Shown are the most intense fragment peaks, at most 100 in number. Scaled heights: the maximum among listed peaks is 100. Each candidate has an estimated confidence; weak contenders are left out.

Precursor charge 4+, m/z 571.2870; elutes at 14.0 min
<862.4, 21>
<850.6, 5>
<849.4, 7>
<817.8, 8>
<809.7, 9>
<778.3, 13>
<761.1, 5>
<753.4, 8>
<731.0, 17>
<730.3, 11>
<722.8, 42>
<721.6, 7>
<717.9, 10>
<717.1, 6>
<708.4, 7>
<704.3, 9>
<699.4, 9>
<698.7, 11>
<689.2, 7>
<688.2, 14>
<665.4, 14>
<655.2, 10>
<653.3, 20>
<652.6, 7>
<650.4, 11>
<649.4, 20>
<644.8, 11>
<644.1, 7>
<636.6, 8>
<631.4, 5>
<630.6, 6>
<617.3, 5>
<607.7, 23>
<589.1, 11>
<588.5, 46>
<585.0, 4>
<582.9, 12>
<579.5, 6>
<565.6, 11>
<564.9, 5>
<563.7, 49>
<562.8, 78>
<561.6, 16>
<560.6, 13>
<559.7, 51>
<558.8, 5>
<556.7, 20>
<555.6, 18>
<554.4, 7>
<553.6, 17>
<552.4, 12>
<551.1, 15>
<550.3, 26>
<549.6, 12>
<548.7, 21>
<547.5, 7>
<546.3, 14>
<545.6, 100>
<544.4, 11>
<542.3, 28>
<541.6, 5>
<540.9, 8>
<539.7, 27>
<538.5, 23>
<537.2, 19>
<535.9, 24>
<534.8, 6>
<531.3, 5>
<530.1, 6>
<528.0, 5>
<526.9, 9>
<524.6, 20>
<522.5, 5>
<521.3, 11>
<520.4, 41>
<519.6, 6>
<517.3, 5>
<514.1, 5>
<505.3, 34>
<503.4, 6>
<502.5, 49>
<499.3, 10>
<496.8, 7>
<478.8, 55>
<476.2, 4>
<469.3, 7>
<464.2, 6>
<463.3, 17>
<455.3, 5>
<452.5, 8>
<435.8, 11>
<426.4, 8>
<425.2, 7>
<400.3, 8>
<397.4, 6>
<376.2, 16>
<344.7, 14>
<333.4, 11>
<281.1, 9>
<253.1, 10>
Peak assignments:
376.2: y1 +K(tmt)
463.3: y2 +S
520.4: y3 +G
649.4: y4 +E
778.3: y5 +E
849.4: y6 +A
809.7: y12^2+
400.3: b2 +(tmt)-GL
665.4: b4 +HQ
333.4: b4^2+
478.8: b10^3+
502.5: b11^3+ +A
545.6: b12^3+ +E
588.5: b13^3+ +E
464.2: y2 13C
521.3: y3 13C
650.4: y4 13C
Putative peptide: (tmt)-GLHQQDC(cam)VHEAEEGSK(tmt)
Confidence: 0.99
Competing matches: nothing close
Mods: a TMT 6/10/11-plex tag on the N-terminus, carbamidomethylation on C7 and a TMT 6/10/11-plex tag on K16 | Matched intensity: 29% | Bond coverage: 8 of 15 | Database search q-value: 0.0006 | Taxon: Homo sapiens | Order not shown by the fragments: G1-L2, H3-Q4, Q5-E10

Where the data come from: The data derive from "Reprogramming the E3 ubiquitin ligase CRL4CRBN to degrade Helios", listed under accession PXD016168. This sample is of Homo sapiens origin. Experimental condition: run type: fraction series; strain: Jurkat; material: cells; health: T-cell acute lymphoblastic leukemia cell line; time: 4 hours; tmt channels: vehicle (DMSO) x3, ALV1 1 µM, ALV2 1 µM; fraction: 4. Proteolysis was carried out with trypsin. The instrument was Orbitrap Fusion Lumos, and the fragmentation method was CID. The fragment scans are low resolution (about ±0.5 m/z).